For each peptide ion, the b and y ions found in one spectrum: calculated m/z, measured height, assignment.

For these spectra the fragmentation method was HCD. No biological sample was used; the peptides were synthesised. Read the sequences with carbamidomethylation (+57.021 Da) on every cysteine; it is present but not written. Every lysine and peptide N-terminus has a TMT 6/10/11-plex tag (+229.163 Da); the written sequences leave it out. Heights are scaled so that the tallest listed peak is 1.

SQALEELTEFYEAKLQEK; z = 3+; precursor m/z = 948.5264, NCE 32
317.202:0.500 "b1";376.276:0.917 "y1";445.261:0.500 "b2";505.318:0.500 "y2";516.298:0.583 "b3";552.363:0.250 "y5^2";587.882:1.000 "y6^2";629.382:0.500 "b4";
633.377:0.583 "y3";652.403:0.250 "y7^2";733.935:0.333 "y8^2";746.461:0.583 "y4";758.425:0.583 "b5";807.469:0.417 "y9^2";871.990:0.167 "y10^2";887.467:0.583 "b6";
922.514:0.333 "y11^2";979.056:0.250 "y12^2";1000.551:0.250 "b7";1043.577:0.167 "y13^2";1049.559:0.417 "b14^2";1101.599:0.083 "b8";1103.719:0.167 "y5";1106.101:0.167 "b15^2";
1108.099:0.167 "y14^2";1164.641:0.167 "y15^2";1170.130:0.083 "b16^2";1174.756:0.167 "y6";1200.159:0.083 "y16^2";1230.641:0.167 "b9";1234.652:0.083 "b17^2";1303.799:0.083 "y7";
1377.710:0.083 "b10"

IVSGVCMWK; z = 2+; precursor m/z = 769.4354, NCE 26
343.254:1.000 "b1";376.276:0.430 "y1";442.323:0.720 "b2";529.355:0.320 "b3";562.355:0.330 "y2";586.376:0.170 "b4";598.312:0.040 "y8^2";685.445:0.340 "b5";
693.396:0.180 "y3";845.475:0.180 "b6";853.426:0.510 "y4";952.495:0.080 "y5";976.516:0.250 "b7";1009.516:0.340 "y6";1096.548:0.810 "y7";1162.595:0.240 "b8";
1195.616:0.970 "y8"

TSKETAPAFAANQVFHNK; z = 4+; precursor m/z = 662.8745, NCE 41
314.192:0.390 "y3^2";331.218:0.040 "b1";376.276:0.350 "y1";387.727:0.080 "y4^2";388.258:0.020 "b3^2";418.250:0.010 "b2";437.261:0.020 "y5^2";452.779:0.120 "b4^2";
490.319:0.780 "y2";501.290:0.020 "y6^2";503.303:0.210 "b5^2";538.821:0.650 "b6^2";558.312:0.020 "y7^2";587.348:0.120 "b7^2";622.866:1.000 "b8^2";627.378:0.360 "y3";
696.400:0.580 "b9^2";731.919:0.410 "b10^2";767.438:0.190 "b11^2";773.427:0.020 "y17^3";774.446:0.260 "y4";824.459:0.110 "b12^2";873.514:0.050 "y5";888.488:0.040 "b13^2";
904.550:0.020 "b4";1005.598:0.030 "b5";1076.635:0.050 "b6"

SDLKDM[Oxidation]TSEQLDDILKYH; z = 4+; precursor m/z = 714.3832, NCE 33
156.077:1.000 "y1";317.202:0.032 "b1";319.140:0.347 "y2";338.703:0.126 "y3^2";395.245:0.242 "y4^2";432.229:0.158 "b2";451.787:0.368 "y5^2";509.303:0.610 "b5^2";
545.313:0.021 "b3";566.814:0.053 "y7^2";582.820:0.126 "b6^2";623.356:0.053 "y8^2";633.344:0.189 "b7^2";676.398:0.411 "y3";676.860:0.168 "b8^2";687.385:0.053 "y9^2";
741.382:0.326 "b9^2";751.906:0.032 "y10^2";789.482:0.326 "y4";795.422:0.042 "y11^2";805.411:0.368 "b10^2";808.435:0.021 "y16^3";846.131:0.358 "b16^3";861.953:0.074 "b11^2";
900.485:0.337 "b17^3";902.566:0.063 "y5";919.464:0.147 "y13^2";976.977:0.474 "y14^2";1017.593:0.105 "y6";1033.522:0.042 "b14^2";1132.620:0.137 "y7"

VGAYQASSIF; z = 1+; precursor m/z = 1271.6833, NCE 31
329.239:0.280 "b1";386.260:0.190 "b2";457.297:0.470 "b3";620.361:0.640 "b4";748.419:1.000 "b5";819.456:0.680 "b6";906.488:0.560 "b7";993.520:0.750 "b8";
1106.604:0.350 "b9"

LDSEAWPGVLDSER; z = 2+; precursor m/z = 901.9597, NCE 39
175.119:0.460 "y1";304.162:0.060 "y2";343.254:0.300 "b1";391.194:1.000 "y3";458.281:0.700 "b2";506.221:0.090 "y4";545.313:0.110 "b3";619.305:0.050 "y5";
674.356:0.480 "b4";718.373:0.040 "y6";745.393:0.760 "b5";775.394:0.080 "y7";872.447:0.500 "y8";931.472:0.440 "b6";1058.526:0.110 "y9";1085.547:0.060 "b8";
1129.564:0.170 "y10";1184.615:0.050 "b9";1258.606:0.060 "y11";1297.699:0.020 "b10";1345.638:0.370 "y12";1412.726:0.050 "b11";1460.665:0.120 "y13";1628.801:0.020 "b13"

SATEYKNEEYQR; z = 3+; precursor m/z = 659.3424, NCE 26
175.119:0.430 "y1";303.178:0.020 "y2";317.202:0.080 "b1";388.239:0.060 "b2";466.241:0.350 "y3";489.287:0.060 "b3";569.829:0.220 "b6^2";595.283:0.260 "y4";
598.317:0.040 "y7^2";618.330:0.300 "b4";626.851:0.110 "b7^2";679.849:0.430 "y8^2";691.372:0.580 "b8^2";724.326:0.040 "y5";744.370:0.050 "y9^2";755.893:1.000 "b9^2";
794.894:0.070 "y10^2";830.412:0.100 "y11^2";837.425:0.250 "b10^2";901.454:0.430 "b11^2"

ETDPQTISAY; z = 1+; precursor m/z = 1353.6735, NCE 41
182.081:0.010 "y1";359.213:0.340 "b1";460.260:0.180 "b2";575.287:1.000 "b3";672.340:0.040 "b4";800.399:0.100 "b5";901.446:0.020 "b6"

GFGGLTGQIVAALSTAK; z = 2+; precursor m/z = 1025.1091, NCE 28
287.192:0.130 "b1";376.276:0.800 "y1";434.260:0.360 "b2";447.313:0.420 "y2";491.282:0.150 "b3";635.393:1.000 "y4";661.387:0.690 "b5";748.477:0.510 "y5";
762.435:0.600 "b6";819.514:0.590 "y6";882.017:0.050 "y16^2";890.551:0.920 "y7";947.515:0.670 "b8";989.619:0.920 "y8";1060.599:0.820 "b9";1102.703:0.430 "y9";
1159.667:0.730 "b10";1230.704:0.510 "b11";1287.783:0.380 "y11";1301.741:0.430 "b12";1388.831:0.370 "y12";1414.826:0.390 "b13";1501.858:0.170 "b14";1615.958:0.090 "y15";
1673.942:0.120 "b16"

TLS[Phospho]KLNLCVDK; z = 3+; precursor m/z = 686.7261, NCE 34
331.218:0.200 "b1";376.276:1.000 "y1";444.302:0.180 "b2";491.303:0.250 "y2";541.325:0.100 "b5^2";590.371:0.230 "y3";598.346:0.120 "b6^2";654.888:0.180 "b7^2";
724.439:0.280 "y8^2";734.904:0.050 "b8^2";750.402:0.300 "y4";863.486:0.150 "y5";864.480:0.070 "y10^2";977.529:0.130 "y6";1090.613:0.090 "y7"

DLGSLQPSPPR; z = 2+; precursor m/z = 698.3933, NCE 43
175.119:0.420 "y1";272.172:0.120 "y2";345.197:0.880 "b1";369.224:0.260 "y3";456.257:0.040 "y4";458.281:0.210 "b2";515.303:0.470 "b3";553.309:0.170 "y5";
602.335:1.000 "b4";715.419:0.310 "b5";794.452:0.020 "y7";843.477:0.220 "b6";938.505:0.060 "y9";1051.589:0.160 "y10";1221.668:0.010 "b10"